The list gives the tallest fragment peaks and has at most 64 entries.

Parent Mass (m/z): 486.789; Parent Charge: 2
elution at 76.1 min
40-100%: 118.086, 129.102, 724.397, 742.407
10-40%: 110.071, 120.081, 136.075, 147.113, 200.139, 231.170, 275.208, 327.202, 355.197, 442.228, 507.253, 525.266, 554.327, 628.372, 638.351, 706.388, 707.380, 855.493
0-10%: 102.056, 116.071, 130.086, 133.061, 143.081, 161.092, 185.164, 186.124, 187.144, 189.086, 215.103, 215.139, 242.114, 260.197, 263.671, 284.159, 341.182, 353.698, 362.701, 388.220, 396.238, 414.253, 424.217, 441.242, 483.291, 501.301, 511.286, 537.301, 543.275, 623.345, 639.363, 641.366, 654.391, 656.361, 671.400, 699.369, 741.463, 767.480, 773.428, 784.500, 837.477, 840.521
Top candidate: AKPSGISTIV
Estimated probability: 0.99
Modified residues: none; Explained intensity: 44%; Source protein: Isoform 3 of IQ motif and SEC7 domain-containing protein 1 (IQSEC1, Q6DN90-3); Taxon: Homo sapiens; Precursor neutral mass: 971.563 Da; Order taken from the database: A1-K2, P3-G5
Peaks accounted for: 118.086: y1; 231.170: y2; 773.428: y8; 200.139: b2; 441.242: b5; 554.327: b6; 641.366: b7; 742.407: b8; 855.493: b9; 424.217: b5-NH3; 537.301: b6-NH3; 623.345: b7-H2O; 724.397: b8-H2O; 362.701: b8-H2O++; 837.477: b9-H2O; 242.114: int(PSG); 355.197: int(PSGI); 442.228: int(PSGIS); 543.275: int(PSGIST)

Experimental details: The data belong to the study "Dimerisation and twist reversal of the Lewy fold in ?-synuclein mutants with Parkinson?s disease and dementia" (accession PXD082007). Sample organism: Homo sapiens. Sample details: material: brain; extract: sarkosyl-insoluble fraction; clinical group: Parkinson's disease; method: label-free LC-MS/MS, Q Exactive Plus. The protease used was trypsin. Fragmentation type: HCD.